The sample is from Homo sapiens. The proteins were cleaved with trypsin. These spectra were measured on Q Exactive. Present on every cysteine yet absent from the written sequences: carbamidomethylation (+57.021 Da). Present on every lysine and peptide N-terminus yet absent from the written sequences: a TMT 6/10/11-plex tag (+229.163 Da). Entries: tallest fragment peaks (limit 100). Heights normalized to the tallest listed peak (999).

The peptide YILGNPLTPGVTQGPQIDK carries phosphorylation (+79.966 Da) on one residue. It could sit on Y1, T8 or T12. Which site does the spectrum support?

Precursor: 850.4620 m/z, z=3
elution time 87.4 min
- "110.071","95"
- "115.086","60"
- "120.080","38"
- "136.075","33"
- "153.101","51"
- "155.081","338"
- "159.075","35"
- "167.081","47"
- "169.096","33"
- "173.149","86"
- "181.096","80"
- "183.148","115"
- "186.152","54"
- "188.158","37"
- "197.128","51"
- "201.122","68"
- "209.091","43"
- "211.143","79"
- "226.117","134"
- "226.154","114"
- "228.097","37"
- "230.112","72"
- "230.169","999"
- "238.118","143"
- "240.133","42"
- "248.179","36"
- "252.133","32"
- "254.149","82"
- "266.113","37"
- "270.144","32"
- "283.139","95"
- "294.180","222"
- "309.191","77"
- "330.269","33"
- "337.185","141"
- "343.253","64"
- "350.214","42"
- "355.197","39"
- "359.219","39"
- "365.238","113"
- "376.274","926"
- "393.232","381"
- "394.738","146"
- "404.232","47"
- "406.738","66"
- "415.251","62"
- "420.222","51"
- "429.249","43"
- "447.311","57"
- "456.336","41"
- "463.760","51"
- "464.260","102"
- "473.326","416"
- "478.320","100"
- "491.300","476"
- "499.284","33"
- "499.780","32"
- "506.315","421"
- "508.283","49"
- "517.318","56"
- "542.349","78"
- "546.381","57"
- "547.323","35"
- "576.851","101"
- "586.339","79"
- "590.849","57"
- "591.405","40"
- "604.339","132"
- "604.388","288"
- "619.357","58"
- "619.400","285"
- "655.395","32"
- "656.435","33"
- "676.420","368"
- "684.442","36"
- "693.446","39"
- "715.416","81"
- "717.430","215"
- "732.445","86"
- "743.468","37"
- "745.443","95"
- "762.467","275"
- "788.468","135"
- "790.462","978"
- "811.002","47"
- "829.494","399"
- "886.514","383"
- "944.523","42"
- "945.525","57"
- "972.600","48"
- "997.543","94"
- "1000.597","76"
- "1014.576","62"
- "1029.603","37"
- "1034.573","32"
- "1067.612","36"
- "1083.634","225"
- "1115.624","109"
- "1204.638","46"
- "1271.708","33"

Evidence: y8+ at 1115.624 and y10+ at 1271.708. Fits T8. Does not fit T12. Judged by b1+ at 393.232, b2+ at 506.315 and b5+ at 790.462, the fit is to T8 and not to Y1. YILGNPLT(+79.97)PGVTQGPQIDK, modified at T8.

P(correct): 99%
Marked peaks: 136.075 is immonium Y, 155.081 is internal PG, 183.148 is internal PL-CO, 201.122 is internal VT, 211.143 is internal PL, 226.117 is internal PQ, 230.112 is internal TQ, 230.169 is intact tag, 254.149 is internal PGV, 283.139 is internal QGP, 294.180 is y3-NH3++, 355.197 is internal PGVT, 365.238 is a1+, 376.274 is y1+, 393.232 is b1+, 406.738 is y5-NH3++, 415.251 is y5++, 478.320 is a2+, 491.300 is y2+, 506.315 is b2+, 591.405 is a3+, 604.388 is y3+, 619.400 is b3+, 676.420 is b4+, 715.416 is y4-NH3+, 732.445 is y4+, 762.467 is a5+, 790.462 is b5+, 829.494 is y5+, 886.514 is y6+, 972.600 is a7+, 997.543 is y7-NH3+, 1000.597 is b7+, 1014.576 is y7+, 1083.634 is b8-H3PO4+, 1115.624 is y8+, 1271.708 is y10+